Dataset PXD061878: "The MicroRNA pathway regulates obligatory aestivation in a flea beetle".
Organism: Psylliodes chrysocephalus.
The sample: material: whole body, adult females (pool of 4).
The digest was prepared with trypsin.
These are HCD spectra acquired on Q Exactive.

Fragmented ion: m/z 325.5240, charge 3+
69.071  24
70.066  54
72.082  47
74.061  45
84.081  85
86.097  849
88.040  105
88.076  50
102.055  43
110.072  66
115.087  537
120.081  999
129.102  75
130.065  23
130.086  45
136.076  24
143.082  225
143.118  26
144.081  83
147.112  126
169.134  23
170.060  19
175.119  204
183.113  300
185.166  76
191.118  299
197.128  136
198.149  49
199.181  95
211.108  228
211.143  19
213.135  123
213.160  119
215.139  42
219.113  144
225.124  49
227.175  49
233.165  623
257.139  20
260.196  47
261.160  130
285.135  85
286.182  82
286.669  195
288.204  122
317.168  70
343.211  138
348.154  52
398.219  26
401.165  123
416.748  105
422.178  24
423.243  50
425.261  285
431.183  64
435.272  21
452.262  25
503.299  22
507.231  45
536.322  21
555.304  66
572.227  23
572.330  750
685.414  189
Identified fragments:
| m/z | ion |
|---|---|
| 175.119 | y1 |
| 288.204 | y2 |
| 425.261 | y3 |
| 213.135 | y3^2+ |
| 572.330 | y4 |
| 286.669 | y4^2+ |
| 685.414 | y5 |
| 343.211 | y5^2+ |
| 416.748 | y6^2+ |
| 452.262 | y7^2+ |
| 143.082 | b2 |
| 555.304 | y4-17 |
| 115.087 | a2 |
| 191.118 | int AF-28 |
| 219.113 | int AF |
| 233.165 | int FI-28 |
| 257.139 | int FH-28 |
| 261.160 | int FI |
| 285.135 | int FH |
| 398.219 | int IFH |
| 86.097 | immonium L/I |
| 110.072 | immonium H |
| 120.081 | immonium F |
Hits:
* AAFIFHIR | high, 99%
PTMs: none | Elemental formula: C48H71N13O9 | Calculated mass: 973.5498 Da | Mass error: +0.4 ppm | Cleavages seen: 7 of 7 | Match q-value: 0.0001 | From protein: Nucleoporin Nup133/Nup155-like N-terminal domain-containing protein (PSYICH_LOCUS14830, A0A9P0GI77) | Location: 518-525 | Species: Psylliodes chrysocephalus